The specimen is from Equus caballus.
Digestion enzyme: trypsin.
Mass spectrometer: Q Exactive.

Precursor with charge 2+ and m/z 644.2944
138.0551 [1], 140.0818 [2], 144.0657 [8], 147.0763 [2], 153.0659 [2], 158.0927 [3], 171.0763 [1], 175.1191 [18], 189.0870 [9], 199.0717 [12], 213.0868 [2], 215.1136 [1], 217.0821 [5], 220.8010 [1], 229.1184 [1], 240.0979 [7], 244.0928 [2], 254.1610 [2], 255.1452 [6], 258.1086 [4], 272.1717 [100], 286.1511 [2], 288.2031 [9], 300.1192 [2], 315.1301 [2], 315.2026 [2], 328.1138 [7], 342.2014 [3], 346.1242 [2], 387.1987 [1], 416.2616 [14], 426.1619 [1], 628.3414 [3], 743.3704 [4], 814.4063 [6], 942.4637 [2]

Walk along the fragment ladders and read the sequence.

Precursor m/z 644.2944 at 2+ works out to 1286.574 Da neutral mass.

From the C-terminus, the y series, with water plus one proton (19.018) as its origin:
y1 175.1191: +156.1013 = R
y2 272.1717: +97.0526 = P
y3 387.1987: +115.0270 = D
y5 628.3414: +241.1427 = a gap consistent with L/I + Q
y6 743.3704: +115.0290 = D
y7 814.4063: +71.0359 = A
y8 942.4637: +128.0574 = Q
Spacing between the final y ion and MH+: 345.12 = a gap that this step does not resolve

Reading the b ions from the N-terminus, with a proton (1.007) as the start:
b2 217.0821: +216.0748 = a gap consistent with D + T, or E + S
b3 346.1242: +129.0421 = E

From these steps alone: [gap 216.0748]EQAD[gap 241.1427]DPR.

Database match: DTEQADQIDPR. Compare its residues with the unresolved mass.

DT weighs 216.075, for the gap of 216.0748.
QI weighs 241.143, for the gap of 241.1427.
Its calculated mass is 1286.574 Da, and the precursor gives 1286.574.

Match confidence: 0.99
Peak labels: 158.0927 [y1-NH3], 175.1191 [y1], 189.0870 [a2], 199.0717 [b2-H2O], 213.0868 [int DP], 217.0821 [b2], 229.1184 [int ID], 240.0979 [int EQ-H2O], 244.0928 [int DQ], 254.1610 [y2-H2O], 255.1452 [y2-NH3], 258.1086 [int EQ], 272.1717 [y2], 315.1301 [int QAD], 328.1138 [b3-H2O], 346.1242 [b3], 387.1987 [y3], 628.3414 [y5], 743.3704 [y6], 814.4063 [y7], 942.4637 [y8]